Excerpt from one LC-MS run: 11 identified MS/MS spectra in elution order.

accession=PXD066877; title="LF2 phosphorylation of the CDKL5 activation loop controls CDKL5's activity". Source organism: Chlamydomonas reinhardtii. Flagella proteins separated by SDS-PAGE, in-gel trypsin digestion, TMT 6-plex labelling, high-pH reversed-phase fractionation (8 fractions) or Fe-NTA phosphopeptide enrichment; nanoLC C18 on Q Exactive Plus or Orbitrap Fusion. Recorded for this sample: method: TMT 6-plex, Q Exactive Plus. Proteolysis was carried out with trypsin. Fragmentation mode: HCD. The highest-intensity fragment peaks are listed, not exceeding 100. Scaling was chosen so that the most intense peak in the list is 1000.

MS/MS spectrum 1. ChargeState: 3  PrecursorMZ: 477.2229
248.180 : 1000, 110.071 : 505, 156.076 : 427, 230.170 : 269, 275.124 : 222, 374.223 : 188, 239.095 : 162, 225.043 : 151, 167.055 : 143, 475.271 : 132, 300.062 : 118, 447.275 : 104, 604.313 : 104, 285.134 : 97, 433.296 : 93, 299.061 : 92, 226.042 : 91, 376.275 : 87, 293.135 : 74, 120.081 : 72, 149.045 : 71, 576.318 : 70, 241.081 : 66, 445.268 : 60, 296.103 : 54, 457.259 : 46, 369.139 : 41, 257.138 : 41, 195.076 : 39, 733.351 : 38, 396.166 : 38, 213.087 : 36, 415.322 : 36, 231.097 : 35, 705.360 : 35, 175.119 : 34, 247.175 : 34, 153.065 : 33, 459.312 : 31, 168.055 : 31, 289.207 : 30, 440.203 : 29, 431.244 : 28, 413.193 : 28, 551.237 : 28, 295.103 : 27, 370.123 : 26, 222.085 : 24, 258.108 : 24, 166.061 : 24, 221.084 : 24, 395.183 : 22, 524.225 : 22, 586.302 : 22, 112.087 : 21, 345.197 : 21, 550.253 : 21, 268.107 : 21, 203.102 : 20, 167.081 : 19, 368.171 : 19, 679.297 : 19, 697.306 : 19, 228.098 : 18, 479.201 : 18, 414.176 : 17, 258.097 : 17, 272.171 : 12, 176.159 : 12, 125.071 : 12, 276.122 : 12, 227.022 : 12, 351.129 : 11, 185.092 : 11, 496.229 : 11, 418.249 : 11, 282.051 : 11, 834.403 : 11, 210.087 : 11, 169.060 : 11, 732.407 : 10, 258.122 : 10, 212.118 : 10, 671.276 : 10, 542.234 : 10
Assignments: Imm-H 110.071, Imm-F 120.081, y1 156.076, tag ion 230.170, y2-H2O 275.124, y4-NH3++ 276.122, y2 293.135, b2 374.223, internal-QFH 413.193, y3 440.203, a3 447.275, b3-H2O 457.259, b3 475.271, internal-EQFH 542.234, y4-H2O 550.253, y4-NH3 551.237, a4 576.318, b4-H2O 586.302, b4 604.313, y5-H2O 679.297, y5 697.306, a5 705.360, b5 733.351
Putative peptide: (+229.16)-GSTEEEQFHH
P(correct): 0.99
Intensity explained: 43%
Cleavages seen: 7 of 9

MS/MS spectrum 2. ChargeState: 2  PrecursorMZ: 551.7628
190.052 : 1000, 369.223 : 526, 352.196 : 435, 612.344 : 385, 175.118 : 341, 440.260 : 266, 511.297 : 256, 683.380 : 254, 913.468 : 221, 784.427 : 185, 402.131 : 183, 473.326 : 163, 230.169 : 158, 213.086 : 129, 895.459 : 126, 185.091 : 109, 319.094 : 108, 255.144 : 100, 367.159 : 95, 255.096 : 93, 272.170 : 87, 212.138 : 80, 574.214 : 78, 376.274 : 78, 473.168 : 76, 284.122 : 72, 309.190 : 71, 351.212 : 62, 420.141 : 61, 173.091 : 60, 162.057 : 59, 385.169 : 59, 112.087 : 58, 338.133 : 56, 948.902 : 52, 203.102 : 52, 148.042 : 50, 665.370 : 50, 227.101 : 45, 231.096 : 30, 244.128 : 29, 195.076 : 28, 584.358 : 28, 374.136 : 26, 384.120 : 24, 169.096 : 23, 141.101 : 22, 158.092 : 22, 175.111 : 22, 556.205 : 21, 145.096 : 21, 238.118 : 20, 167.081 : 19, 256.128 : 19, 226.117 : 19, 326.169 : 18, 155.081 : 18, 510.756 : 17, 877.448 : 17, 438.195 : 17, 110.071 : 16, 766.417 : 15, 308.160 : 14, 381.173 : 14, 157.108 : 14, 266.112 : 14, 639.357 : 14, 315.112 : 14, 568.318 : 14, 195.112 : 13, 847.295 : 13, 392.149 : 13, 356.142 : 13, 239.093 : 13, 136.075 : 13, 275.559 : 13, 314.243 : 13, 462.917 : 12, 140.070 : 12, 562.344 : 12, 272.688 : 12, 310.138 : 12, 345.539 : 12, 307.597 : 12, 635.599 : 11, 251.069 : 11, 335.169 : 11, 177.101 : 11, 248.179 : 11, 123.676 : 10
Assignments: Imm-R-NH3 112.087, internal-AP-CO 141.101, internal-TA-CO 145.096, internal-TA-H2O 155.081, y1-H2O 157.108, y1-NH3 158.092, a1 162.057, internal-AP 169.096, internal-TA 173.091, y1 175.118, b1 190.052, internal-PP 195.112, internal-ET-CO 203.102, internal-ET-H2O 213.086, internal-ATA-H2O 226.117, internal-ET 231.096, internal-ATA 244.128, b2-CH4SO 255.096, y2-NH3 255.144, y2 272.170, b2 319.094, y3-H2O 351.212, y3-NH3 352.196, b3-CH4SO 356.142, y3 369.223, a3 392.149, b3-H2O 402.131, b3 420.141, y4 440.260, b4-H2O 473.168, y5 511.297, b5-H2O 574.214, y6 612.344, y7-H2O 665.370, y7 683.380, y8-H2O 766.417, y8 784.427, y9-H2O 895.459, y9 913.468
Putative peptide: (+42.01)-M(+15.99)ETATAAPPR
P(correct): 0.99
Intensity explained: 77%
Cleavages seen: 9 of 9
Source protein: UspA domain-containing protein (CHLRE_03g211521v5, A0A2K3DZW6)

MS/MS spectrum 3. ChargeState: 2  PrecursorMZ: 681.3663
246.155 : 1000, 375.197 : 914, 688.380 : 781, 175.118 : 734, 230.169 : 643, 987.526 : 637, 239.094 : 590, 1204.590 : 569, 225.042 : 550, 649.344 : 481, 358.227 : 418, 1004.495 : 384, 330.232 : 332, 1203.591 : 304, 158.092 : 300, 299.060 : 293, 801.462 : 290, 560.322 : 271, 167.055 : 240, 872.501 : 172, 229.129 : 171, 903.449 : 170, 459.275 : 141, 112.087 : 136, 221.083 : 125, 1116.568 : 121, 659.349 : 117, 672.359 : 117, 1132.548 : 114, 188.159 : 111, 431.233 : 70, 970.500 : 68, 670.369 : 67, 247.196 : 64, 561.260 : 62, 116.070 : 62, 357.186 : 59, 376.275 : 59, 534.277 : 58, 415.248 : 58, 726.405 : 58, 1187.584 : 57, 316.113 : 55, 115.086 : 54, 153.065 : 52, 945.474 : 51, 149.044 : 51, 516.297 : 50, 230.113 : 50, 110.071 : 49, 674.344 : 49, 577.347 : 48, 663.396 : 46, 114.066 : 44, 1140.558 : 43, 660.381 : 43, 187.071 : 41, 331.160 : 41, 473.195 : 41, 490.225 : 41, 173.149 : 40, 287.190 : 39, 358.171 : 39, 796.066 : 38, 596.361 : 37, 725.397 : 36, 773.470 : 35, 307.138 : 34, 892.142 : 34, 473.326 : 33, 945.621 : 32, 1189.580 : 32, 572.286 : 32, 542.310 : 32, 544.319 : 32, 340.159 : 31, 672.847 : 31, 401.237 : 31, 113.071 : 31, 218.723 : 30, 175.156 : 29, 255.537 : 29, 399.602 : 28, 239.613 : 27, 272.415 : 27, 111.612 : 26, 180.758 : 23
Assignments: Imm-R-NH3 112.087, y1-NH3 158.092, y1 175.118, internal-AD 187.071, y2-NH3 229.129, internal-TQ 230.113, tag ion 230.169, y2 246.155, internal-ADE 316.113, a1 330.232, internal-TTQ 331.160, y3-H2O 357.186, y3-NH3 358.171, b1 358.227, y3 375.197, b2 459.275, y4-NH3 473.195, y4 490.225, b3-H2O 542.310, b3 560.322, y5 561.260, a4 660.381, b4-H2O 670.369, parent-H2O++ 672.359, parent-NH3++ 672.847, y6 674.344, b4 688.380, a5 773.470, b5 801.462, b6 872.501, y8 903.449, b7-NH3 970.500, b7 987.526, y9 1004.495, b8 1116.568
Putative peptide: (+229.16)-QTTQIADEAR
P(correct): 0.99
Intensity explained: 62%
Cleavages seen: 9 of 9
Source protein: Flagellar associated protein (CHLRE_06g297200v5, A0A2K3DQN7)

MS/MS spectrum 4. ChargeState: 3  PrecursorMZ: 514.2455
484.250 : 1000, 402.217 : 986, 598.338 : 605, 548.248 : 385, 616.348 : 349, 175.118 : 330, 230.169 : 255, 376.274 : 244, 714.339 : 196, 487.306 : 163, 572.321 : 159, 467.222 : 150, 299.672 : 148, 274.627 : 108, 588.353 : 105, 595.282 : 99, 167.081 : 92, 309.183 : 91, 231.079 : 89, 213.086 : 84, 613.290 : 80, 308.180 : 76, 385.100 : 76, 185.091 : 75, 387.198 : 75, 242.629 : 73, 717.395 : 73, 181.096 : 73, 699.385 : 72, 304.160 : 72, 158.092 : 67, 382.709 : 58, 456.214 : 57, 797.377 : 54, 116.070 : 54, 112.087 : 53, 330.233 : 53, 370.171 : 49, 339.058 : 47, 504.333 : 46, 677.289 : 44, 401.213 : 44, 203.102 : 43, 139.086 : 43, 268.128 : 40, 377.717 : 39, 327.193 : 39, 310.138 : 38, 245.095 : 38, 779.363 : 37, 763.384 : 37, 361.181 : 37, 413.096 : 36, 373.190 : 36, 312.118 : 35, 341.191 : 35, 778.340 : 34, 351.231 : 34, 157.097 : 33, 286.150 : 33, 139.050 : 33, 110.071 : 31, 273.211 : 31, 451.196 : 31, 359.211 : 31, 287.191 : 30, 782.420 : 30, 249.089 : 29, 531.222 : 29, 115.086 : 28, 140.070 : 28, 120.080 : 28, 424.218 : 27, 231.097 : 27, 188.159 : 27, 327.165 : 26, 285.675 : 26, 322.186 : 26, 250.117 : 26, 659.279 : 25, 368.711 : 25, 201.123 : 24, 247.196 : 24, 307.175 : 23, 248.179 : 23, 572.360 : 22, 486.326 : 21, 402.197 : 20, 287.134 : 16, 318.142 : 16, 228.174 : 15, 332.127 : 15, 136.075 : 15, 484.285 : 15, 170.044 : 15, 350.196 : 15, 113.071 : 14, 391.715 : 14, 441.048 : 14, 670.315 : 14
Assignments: Imm-R-NH3 112.087, y1-NH3 158.092, y1 175.118, tag ion 230.169, y4-CH4SO++ 242.629, y4++ 274.627, y2-H2O 286.150, y2-NH3 287.134, b1 287.191, y2 304.160, y3-CH4SO 387.198, b2 402.217, y3 451.196, y4-CH4SO 484.250, a3 487.306, y4-NH3 531.222, y4 548.248, a4 588.353, b4-H2O 598.338, y5-CH4SO 613.290, b4 616.348, y5-H2O 659.279, y5 677.289, b5-CH4SO 699.385, y6-CH4SO 714.339, b5 763.384, y6 778.340
Putative peptide: (+229.16)-GDLTM(+15.99)TEPM(+15.99)ER
P(correct): 0.99
Intensity explained: 61%
Cleavages seen: 9 of 10

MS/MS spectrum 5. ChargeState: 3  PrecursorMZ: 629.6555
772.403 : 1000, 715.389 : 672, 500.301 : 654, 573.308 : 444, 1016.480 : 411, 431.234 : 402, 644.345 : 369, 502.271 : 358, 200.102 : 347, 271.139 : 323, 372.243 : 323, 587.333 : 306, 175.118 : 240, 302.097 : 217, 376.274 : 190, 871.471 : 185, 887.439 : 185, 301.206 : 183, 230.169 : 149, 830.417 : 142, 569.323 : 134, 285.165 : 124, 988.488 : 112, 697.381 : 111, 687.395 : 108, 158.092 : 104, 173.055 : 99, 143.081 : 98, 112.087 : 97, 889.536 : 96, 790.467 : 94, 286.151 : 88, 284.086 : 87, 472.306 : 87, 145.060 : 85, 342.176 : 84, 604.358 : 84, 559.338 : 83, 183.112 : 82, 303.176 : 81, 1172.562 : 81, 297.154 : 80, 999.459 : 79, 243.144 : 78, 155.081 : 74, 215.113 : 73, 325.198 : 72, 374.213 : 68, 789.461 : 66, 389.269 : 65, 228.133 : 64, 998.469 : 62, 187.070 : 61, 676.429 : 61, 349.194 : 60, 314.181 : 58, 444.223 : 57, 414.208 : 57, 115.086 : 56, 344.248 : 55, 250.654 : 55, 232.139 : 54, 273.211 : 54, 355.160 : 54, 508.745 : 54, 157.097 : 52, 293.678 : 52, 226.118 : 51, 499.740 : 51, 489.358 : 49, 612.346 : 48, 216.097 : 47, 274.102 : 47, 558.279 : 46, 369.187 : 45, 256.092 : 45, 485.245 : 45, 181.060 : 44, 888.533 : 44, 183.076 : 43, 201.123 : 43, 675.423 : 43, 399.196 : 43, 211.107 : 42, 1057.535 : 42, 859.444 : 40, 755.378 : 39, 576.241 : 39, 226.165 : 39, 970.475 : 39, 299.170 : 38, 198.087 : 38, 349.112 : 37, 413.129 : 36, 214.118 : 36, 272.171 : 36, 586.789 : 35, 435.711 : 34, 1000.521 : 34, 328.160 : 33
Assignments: Imm-R-NH3 112.087, internal-AA-CO 115.086, internal-AA 143.081, internal-DG-CO 145.060, internal-VG 157.097, y1-NH3 158.092, internal-DG 173.055, y1 175.118, internal-GE 187.070, internal-QS-H2O 198.087, internal-AQ 200.102, internal-AAA 214.118, y2-NH3 215.113, internal-QS 216.097, internal-VGA 228.133, tag ion 230.169, y2 232.139, internal-GAAA 271.139, a1 273.211, internal-DGE-H2O 284.086, y3-H2O 285.165, y3-NH3 286.151, internal-VGAA 299.170, b1 301.206, internal-DGE 302.097, y3 303.176, a2 344.248, b2 372.243, y4 374.213, y5-NH3 414.208, y5 431.234, a3 472.306, y6-NH3 485.245, b3 500.301, y6 502.271, a4 559.338, b4-H2O 569.323, y7 573.308, y14++ 586.789, b4 587.333, y8 644.345, a5 687.395, b5-H2O 697.381, b5 715.389, y10-NH3 755.378, y10 772.403, b6 830.417, a7 859.444, y11 871.471, b7 887.439, a8 988.488, b8-H2O 998.469, b8-NH3 999.459, y12 1000.521, b8 1016.480, y13 1057.535, b10 1172.562
Putative peptide: (+229.16)-AAQSQDGEVGAAAAGAAGR
P(correct): 0.99
Intensity explained: 79%
Cleavages seen: 18 of 18
Source protein: Radial spoke protein 17 (RSP17, Q27YT8)

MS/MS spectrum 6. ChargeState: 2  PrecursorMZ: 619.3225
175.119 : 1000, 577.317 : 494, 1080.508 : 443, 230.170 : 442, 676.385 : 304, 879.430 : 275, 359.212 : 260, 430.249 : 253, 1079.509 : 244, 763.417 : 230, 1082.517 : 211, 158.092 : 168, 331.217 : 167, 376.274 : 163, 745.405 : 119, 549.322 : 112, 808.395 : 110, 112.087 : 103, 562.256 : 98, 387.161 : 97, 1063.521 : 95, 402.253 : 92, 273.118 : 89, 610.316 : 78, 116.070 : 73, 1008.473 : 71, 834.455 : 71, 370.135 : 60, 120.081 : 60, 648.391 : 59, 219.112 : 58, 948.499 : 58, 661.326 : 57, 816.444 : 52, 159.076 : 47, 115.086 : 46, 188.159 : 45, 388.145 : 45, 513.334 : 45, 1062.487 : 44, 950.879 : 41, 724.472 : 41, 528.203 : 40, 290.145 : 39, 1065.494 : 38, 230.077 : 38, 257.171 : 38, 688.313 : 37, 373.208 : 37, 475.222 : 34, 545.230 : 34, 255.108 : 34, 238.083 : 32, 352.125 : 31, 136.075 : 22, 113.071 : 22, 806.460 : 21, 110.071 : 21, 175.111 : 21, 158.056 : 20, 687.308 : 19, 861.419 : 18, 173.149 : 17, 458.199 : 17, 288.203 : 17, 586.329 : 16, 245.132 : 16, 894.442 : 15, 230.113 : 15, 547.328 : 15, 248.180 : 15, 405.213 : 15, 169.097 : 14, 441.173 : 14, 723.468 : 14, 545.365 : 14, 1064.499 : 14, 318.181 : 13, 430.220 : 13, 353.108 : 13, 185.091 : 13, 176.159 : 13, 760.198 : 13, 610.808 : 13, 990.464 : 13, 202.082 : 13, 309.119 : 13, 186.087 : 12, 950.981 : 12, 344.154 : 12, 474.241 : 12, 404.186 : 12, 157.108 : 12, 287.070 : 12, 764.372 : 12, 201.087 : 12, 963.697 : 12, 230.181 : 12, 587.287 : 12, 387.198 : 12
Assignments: Imm-R-NH3 112.087, Imm-F 120.081, y1-H2O 157.108, y1-NH3 158.092, internal-SA 159.076, y1 175.119, internal-AN 186.087, internal-ND-CO 202.082, internal-AF 219.112, internal-ND 230.077, tag ion 230.170, y2-NH3 273.118, y2 290.145, internal-AFV 318.181, a1 331.217, b1 359.212, y3-NH3 387.161, internal-SAND 388.145, a2 402.253, y3 404.186, internal-AFVS 405.213, b2 430.249, y4-NH3 458.199, y4 475.222, y5-NH3 545.230, a3 549.322, y5 562.256, b3 577.317, parent-H2O++ 610.316, parent-NH3++ 610.808, a4 648.391, y6 661.326, b4 676.385, b5-H2O 745.405, b5 763.417, a6 806.460, y7 808.395, b6-H2O 816.444, b6 834.455, y8-H2O 861.419, y8 879.430, b7 948.499, b8 1063.521
Putative peptide: (+229.16)-EAFVSANDR
P(correct): 0.99
Intensity explained: 70%
Cleavages seen: 8 of 8
Source protein: MIR domain-containing protein (CHLRE_16g665450v5, A0A2K3CTW4)

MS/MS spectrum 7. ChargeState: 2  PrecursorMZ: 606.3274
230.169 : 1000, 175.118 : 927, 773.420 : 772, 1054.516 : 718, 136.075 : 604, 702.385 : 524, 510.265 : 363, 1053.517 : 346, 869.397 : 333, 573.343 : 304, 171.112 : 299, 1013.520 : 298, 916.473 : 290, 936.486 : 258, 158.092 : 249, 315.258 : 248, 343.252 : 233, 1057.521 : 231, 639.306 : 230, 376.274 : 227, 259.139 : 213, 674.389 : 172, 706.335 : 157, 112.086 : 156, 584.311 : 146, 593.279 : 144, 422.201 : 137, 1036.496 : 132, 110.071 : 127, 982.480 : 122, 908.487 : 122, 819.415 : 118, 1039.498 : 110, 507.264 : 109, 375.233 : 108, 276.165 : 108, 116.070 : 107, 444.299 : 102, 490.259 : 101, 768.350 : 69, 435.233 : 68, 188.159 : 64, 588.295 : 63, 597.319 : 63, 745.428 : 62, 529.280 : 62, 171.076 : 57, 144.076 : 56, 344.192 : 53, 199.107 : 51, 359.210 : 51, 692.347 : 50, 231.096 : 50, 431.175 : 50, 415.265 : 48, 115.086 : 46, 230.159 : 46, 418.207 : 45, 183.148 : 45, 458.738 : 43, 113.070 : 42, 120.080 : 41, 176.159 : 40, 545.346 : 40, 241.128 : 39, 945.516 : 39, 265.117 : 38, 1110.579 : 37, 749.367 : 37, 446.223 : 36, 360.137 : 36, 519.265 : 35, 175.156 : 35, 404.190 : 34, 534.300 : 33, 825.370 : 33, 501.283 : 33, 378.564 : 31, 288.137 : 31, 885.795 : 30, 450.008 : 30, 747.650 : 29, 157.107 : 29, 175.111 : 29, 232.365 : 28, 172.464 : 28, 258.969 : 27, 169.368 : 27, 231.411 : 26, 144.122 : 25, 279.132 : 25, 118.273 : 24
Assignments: Imm-R-NH3 112.086, Imm-Y 136.075, y1-H2O 157.107, y1-NH3 158.092, y1 175.118, tag ion 230.169, internal-TE 231.096, y2-NH3 259.139, internal-YT 265.117, y2 276.165, a1 315.258, b1 343.252, internal-TEE 360.137, y3-NH3 422.201, internal-TEEA 431.175, b2 444.299, y4 510.265, a3 545.346, b3 573.343, parent-H2O++ 597.319, y5 639.306, a4 674.389, b4 702.385, a5 745.428, y6 768.350, b5 773.420, y7 869.397, a6 908.487, b6 936.486
Putative peptide: (+229.16)-LTEEAYTR
P(correct): 0.99
Intensity explained: 57%
Cleavages seen: 7 of 7
Source protein: protein-serine/threonine phosphatase (CHLRE_12g529150v5, A0A2K3D4N8)

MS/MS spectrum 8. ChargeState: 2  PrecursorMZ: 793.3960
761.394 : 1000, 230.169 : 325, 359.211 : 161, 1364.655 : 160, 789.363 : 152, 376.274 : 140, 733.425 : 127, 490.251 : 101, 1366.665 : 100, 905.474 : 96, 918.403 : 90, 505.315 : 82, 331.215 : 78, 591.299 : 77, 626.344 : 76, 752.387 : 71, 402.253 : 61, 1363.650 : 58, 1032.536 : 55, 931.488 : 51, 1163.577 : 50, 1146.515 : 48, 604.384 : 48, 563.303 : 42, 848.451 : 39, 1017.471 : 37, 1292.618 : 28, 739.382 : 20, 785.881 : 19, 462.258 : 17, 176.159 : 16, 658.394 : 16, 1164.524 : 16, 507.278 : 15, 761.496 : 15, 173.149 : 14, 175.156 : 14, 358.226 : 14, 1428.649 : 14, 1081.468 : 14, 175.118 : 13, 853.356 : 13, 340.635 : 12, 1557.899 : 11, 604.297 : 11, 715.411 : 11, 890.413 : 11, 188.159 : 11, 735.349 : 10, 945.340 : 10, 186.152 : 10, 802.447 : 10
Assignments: tag ion 230.169, a1 331.215, b1 359.211, y1 376.274, a2 462.258, b2 490.251, y2 505.315, a3 563.303, b3 591.299, y3 604.384, y4-H2O 715.411, y4 733.425, parent-CH4SO++ 761.394, b5-CH4SO 789.363, y5 848.451, b5 853.356, b6-CH4SO 918.403, y6-CH4SO 931.488, b7-CH4SO 1017.471, y7-CH4SO 1032.536, b7 1081.468, b8-CH4SO 1146.515, y8-CH4SO 1163.577
Putative peptide: (+229.16)-EMTM(+15.99)DEVEK(+229.16)
P(correct): 0.99
Intensity explained: 75%
Cleavages seen: 8 of 8
Source protein: Tektin (CHLREDRAFT_24358, A8J8F6)

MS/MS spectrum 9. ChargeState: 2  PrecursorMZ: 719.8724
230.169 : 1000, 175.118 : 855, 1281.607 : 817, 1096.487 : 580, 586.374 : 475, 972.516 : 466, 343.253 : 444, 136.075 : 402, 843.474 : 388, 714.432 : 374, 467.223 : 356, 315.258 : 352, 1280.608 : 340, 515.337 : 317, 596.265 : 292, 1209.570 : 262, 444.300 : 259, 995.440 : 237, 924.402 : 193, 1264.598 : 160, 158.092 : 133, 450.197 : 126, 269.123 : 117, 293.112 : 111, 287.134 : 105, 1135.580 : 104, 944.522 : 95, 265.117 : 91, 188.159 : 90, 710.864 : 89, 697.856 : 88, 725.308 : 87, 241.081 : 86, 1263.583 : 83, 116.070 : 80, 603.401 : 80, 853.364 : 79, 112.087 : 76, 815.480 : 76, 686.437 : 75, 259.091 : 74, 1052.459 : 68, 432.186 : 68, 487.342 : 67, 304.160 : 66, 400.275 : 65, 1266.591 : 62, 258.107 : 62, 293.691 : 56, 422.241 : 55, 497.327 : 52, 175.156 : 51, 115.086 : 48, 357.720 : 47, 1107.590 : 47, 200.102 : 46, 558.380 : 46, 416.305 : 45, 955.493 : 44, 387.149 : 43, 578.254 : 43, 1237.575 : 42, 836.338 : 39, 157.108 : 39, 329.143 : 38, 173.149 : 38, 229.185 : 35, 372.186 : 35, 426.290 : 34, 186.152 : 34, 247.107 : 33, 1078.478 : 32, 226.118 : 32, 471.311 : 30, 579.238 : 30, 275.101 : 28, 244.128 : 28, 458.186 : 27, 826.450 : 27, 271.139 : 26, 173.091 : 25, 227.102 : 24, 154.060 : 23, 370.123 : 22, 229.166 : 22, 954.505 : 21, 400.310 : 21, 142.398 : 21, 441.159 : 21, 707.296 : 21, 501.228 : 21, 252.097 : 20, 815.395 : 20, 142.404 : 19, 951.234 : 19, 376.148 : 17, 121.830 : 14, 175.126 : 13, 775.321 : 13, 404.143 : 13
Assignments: Imm-R-NH3 112.087, Imm-Y 136.075, y1-H2O 157.108, y1-NH3 158.092, internal-TA 173.091, y1 175.118, internal-AQ 200.102, internal-TAA-H2O 226.118, tag ion 230.169, internal-EE-H2O 241.081, internal-TAA 244.128, internal-QE 258.107, internal-EE 259.091, internal-EY-CO 265.117, internal-AAQ 271.139, internal-EY-H2O 275.101, y2-NH3 287.134, internal-EY 293.112, y2 304.160, a1 315.258, internal-AQE 329.143, b1 343.253, internal-TAAQ 372.186, internal-QEE 387.149, a2 416.305, b2-H2O 426.290, b2 444.300, y3-NH3 450.197, internal-AQEE 458.186, y3 467.223, a3 487.342, b3-H2O 497.327, b3 515.337, a4 558.380, y4-H2O 578.254, y4-NH3 579.238, b4 586.374, y4 596.265, a5 686.437, y5-H2O 707.296, parent-H2O++ 710.864, b5 714.432, y5 725.308, a6 815.480, b6-NH3 826.450, y6-NH3 836.338, b6 843.474, y6 853.364, y7 924.402, a7 944.522, b7-H2O 954.505, b7-NH3 955.493, b7 972.516, y8 995.440, y9-H2O 1078.478, y9 1096.487, a8 1107.590, b8 1135.580
Putative peptide: (+229.16)-LTAAQEEYER
P(correct): 0.99
Intensity explained: 75%
Cleavages seen: 9 of 9
Source protein: EF-hand domain-containing protein (CHLRE_12g509350v5, A0A2K3D2Q7)

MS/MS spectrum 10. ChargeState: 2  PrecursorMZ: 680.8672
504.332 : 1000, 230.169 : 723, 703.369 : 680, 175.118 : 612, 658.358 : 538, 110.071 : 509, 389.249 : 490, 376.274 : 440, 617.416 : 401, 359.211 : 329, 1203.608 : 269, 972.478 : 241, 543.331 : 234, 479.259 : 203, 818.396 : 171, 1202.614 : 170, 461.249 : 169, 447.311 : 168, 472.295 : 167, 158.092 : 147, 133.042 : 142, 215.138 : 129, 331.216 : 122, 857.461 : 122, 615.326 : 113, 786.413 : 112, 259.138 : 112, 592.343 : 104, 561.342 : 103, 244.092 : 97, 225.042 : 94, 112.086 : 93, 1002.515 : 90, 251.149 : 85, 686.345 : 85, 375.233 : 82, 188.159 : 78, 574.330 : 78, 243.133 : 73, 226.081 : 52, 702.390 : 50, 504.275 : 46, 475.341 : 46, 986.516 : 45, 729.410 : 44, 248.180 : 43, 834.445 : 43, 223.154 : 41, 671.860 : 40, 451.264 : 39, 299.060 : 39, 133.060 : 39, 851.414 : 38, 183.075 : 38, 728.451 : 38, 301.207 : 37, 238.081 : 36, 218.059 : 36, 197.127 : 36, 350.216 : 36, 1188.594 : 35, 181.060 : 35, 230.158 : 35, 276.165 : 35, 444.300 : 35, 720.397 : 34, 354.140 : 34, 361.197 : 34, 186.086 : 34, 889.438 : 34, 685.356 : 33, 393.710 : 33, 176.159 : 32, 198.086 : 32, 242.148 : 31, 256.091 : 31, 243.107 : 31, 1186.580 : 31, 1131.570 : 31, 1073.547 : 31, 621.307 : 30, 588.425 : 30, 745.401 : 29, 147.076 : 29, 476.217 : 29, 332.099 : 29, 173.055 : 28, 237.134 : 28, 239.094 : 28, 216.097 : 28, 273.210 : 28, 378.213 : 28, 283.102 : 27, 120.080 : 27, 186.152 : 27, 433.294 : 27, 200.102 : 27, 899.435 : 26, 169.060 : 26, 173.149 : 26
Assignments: Imm-R-NH3 112.086, y1-NH3 158.092, y1 175.118, tag ion 230.169, y2-NH3 259.138, y2 276.165, a1 331.216, b1 359.211, y3 389.249, a2 444.300, b2 472.295, y4 504.275, b3 543.331, b4 658.358, parent-H2O++ 671.860, y6-H2O 685.356, y6-NH3 686.345, y6 703.369, b5 786.413, y7 818.396, y8 889.438, b7 972.478, y9 1002.515
Putative peptide: (+229.16)-ELADQADLTR
P(correct): 0.99
Intensity explained: 44%
Cleavages seen: 9 of 9
Source protein: AAA+ ATPase domain-containing protein (CHLRE_14g627576v5, A0A2K3CYE9)

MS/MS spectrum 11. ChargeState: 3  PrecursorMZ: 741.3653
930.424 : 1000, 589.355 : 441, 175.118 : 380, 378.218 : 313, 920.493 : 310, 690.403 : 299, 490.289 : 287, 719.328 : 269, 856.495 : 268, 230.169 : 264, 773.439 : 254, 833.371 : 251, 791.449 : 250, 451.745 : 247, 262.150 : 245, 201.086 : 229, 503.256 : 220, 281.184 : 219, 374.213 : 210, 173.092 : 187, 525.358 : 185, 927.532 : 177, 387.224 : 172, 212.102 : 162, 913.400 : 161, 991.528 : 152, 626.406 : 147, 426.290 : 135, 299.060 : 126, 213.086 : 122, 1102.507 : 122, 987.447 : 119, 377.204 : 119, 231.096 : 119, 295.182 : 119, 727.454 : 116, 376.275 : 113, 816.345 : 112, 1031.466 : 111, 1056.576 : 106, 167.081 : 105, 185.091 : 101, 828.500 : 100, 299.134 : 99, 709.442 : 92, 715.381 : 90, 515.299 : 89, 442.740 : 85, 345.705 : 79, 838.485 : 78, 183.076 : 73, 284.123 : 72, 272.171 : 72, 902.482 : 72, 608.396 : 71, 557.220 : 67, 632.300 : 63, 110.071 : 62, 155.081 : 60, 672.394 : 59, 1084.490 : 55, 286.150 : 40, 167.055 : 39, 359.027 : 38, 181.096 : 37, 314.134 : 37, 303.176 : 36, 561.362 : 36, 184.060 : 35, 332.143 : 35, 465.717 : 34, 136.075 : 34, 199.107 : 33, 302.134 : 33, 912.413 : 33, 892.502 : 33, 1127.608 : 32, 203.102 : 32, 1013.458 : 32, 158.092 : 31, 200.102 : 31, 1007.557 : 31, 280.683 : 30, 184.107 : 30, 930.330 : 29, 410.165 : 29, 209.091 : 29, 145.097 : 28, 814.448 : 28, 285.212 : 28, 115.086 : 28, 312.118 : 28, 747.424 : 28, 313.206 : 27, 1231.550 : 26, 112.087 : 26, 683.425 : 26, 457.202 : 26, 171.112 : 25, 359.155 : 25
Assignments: Imm-R-NH3 112.087, internal-AT-CO 145.097, internal-AT-H2O 155.081, y1-NH3 158.092, internal-TP-CO 171.112, internal-AT 173.092, y1 175.118, internal-TP-H2O 181.096, internal-EA-H2O 183.076, internal-PN-CO 184.107, internal-TT-H2O 185.091, internal-TP 199.107, internal-AQ 200.102, internal-EA 201.086, internal-TT 203.102, internal-PN 212.102, internal-TE-H2O 213.086, tag ion 230.169, internal-TE 231.096, internal-TEA-H2O 284.123, y2-NH3 286.150, internal-PNS 299.134, internal-TEA 302.134, y2 303.176, internal-TTE-H2O 314.134, internal-TTE 332.143, y3 374.213, b1 377.204, b2-CH4SO 426.290, y8-NH3++ 457.202, y8++ 465.717, b2 490.289, y4 503.256, b3-CH4SO 525.358, internal-PNSEE 557.220, a3 561.362, b3 589.355, b4-CH4SO 626.406, y5 632.300, b4-H2O 672.394, b4 690.403, y6 719.328, b5-CH4SO 727.454, b5-H2O 773.439, b5 791.449, y7-NH3 816.345, y7 833.371, b6-CH4SO 856.495, a6 892.502, b6-H2O 902.482, y8-H2O 912.413, y8-NH3 913.400, b6 920.493, b7-CH4SO 927.532, y8 930.424, b7 991.528, y9-H2O 1013.458, y9 1031.466, b8-CH4SO 1056.576, y10-H2O 1084.490, y10 1102.507, b9-CH4SO 1127.608, y11 1231.550
Putative peptide: (+229.16)-M(+15.99)LVTTEAEATPNSEEAQR
P(correct): 0.99
Intensity explained: 73%
Cleavages seen: 17 of 17
Source protein: 1,3-beta-glucan synthase (CHLRE_13g574900v5, A0A2K3CZX6)